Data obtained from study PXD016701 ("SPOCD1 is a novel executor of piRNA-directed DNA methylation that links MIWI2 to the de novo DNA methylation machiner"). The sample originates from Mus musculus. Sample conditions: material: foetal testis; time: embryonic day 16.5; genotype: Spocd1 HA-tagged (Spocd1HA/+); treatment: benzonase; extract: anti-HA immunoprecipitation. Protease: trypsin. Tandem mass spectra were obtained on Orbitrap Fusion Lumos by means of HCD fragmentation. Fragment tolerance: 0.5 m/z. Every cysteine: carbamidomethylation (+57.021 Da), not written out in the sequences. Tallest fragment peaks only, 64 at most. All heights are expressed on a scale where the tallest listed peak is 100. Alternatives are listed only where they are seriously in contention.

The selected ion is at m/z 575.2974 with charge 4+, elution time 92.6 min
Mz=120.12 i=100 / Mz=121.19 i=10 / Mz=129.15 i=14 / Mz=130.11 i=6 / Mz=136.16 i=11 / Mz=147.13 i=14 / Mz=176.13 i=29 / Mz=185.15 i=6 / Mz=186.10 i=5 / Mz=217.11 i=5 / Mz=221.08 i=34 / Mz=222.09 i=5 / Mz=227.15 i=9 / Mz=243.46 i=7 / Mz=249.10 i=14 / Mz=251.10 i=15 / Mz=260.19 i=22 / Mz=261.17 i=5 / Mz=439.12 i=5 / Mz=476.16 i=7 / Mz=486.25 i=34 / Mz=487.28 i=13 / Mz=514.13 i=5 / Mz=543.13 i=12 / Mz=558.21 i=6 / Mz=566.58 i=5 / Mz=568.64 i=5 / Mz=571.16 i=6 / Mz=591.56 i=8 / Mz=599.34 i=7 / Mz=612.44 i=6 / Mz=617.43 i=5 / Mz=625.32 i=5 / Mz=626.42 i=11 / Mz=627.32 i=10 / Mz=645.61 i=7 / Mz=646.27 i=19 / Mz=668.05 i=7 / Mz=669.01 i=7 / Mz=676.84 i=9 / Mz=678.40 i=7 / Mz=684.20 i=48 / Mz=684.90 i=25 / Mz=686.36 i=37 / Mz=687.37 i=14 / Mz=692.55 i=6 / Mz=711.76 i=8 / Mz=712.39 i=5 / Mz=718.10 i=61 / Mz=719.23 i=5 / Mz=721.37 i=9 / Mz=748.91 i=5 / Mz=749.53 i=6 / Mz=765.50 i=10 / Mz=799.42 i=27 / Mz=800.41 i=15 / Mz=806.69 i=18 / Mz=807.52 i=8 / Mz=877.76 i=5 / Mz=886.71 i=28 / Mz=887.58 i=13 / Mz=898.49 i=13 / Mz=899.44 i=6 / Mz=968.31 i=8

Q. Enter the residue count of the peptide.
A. 19 residues long.

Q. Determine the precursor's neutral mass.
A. 2297.160 Da, the result of (m/z minus 1.00728) times 4.

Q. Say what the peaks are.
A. 147.13: y1; 260.19: y2; 486.25: y4; 599.34: y5; 686.36: y6; 799.42: y7; 898.49: y8; 748.91: y13++; 806.69: y14++; 886.71: y15++; 591.56: y15+++; 684.20: y17+++; 249.10: b2; 129.15: y1-H2O; 626.42: y11-H2O++; 221.08: a2; 718.10: b18+++ or y18+++; 120.12: imm F; 136.16: imm Y; 487.28: y4 isotope; 687.37: y6 isotope; 800.41: y7 isotope; 899.44: y8 isotope

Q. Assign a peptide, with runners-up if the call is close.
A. FTDYCDLNKDKVISLPELK
Match confidence: firm

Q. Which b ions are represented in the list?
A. b2.